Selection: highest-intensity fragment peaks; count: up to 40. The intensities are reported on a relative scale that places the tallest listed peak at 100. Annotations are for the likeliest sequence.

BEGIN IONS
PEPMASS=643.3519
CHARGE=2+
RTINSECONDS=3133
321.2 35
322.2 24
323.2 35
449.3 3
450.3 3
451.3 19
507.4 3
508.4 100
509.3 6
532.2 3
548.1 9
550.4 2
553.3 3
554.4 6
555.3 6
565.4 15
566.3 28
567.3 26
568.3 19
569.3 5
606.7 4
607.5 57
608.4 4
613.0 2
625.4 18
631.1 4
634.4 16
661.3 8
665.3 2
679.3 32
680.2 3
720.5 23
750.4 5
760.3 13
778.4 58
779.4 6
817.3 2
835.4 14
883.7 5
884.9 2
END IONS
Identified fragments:
ion	m/z
y1 +K(+304.21)	451.3
y2 +G	508.4
y3 +V	607.5
y4 +I	720.5
y5 +Y	883.7
y7++ +ES	550.4
b5	566.3
b6 +I	679.3
b7 +V	778.4
b8 +G	835.4
b5-H2O	548.1
b6-H2O	661.3
b7-H2O	760.3
b8-H2O	817.3
a7	750.4
prec-H2O++	634.4
y2 13C	509.3
y3 13C	608.4
b6 13C	680.2
b7 13C	779.4
Leading candidate: ADESYIVGK(+304.21) 99%
Chemical formula: C51[13C]7H93N11[15N]2O19
Calculated monoisotopic mass: 1284.6886 Da
Precursor mass error: +0.5 ppm
Explained intensity: 65%
Cleavages seen: 6 of 8
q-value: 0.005
Protein's organism: Drosophila melanogaster
Measured neutral mass: 1284.689 Da

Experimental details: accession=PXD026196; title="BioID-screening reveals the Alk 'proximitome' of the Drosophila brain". Sample origin: Drosophila melanogaster. Conditions of this sample: material: larval brain; extract: streptavidin pull-down of biotinylated proteins. Proteolysis was carried out with trypsin. Tandem mass spectra were obtained on Orbitrap Fusion Lumos by means of CID fragmentation. MS2 resolution: low (0.5 m/z tolerance).